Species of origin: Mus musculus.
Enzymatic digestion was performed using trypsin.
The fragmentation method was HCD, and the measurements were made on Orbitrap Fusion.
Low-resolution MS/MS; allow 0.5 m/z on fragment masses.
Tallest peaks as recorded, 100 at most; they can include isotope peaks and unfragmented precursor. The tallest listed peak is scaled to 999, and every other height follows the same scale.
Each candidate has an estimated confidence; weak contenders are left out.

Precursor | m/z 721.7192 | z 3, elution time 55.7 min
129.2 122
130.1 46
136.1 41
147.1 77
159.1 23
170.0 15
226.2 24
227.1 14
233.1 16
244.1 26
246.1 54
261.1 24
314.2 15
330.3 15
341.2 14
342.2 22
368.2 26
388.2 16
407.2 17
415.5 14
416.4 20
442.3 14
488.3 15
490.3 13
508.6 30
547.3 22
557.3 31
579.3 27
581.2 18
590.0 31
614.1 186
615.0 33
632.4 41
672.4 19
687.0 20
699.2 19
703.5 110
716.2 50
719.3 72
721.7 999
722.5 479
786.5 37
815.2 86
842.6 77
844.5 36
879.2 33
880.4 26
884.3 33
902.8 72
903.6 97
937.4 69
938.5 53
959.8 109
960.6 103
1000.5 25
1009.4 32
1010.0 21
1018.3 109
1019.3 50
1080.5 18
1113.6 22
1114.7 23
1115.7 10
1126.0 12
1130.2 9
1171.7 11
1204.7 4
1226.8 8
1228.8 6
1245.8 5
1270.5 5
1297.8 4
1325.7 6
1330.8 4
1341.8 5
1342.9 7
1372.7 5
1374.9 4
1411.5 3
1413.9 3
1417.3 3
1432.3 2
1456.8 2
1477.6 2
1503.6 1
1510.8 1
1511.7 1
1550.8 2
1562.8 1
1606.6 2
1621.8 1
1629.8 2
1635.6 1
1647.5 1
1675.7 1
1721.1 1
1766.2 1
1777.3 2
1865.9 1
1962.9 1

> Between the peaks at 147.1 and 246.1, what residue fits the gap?
The gap amounts to 99.0; the matching residue is valine (V) at residue mass 99.1.

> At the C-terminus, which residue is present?
It is lysine (K).

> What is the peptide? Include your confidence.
{"KDYQSEADLPIRSPFGIVK": 0.99}

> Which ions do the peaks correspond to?
129.2 -> y_1-H2O, 136.1 -> imm. Y, 147.1 -> y_1, 226.2 -> b_2-H2O, 244.1 -> b_2, 246.1 -> y_2, 341.2 -> y_3-H2O, 342.2 -> y_3-NH3, 407.2 -> b_3, 416.4 -> y_4, 557.3 -> y_10++, 614.1 -> y_11++, 815.2 -> y_15++, 879.2 -> y_16++, 902.8 -> b_16++, 903.6 -> y_8, 937.4 -> b_8, 938.5 -> b_8 isotope, 959.8 -> b_17++, 1018.3 -> y_18++, 1113.6 -> y_10, 1226.8 -> y_11, 1341.8 -> y_12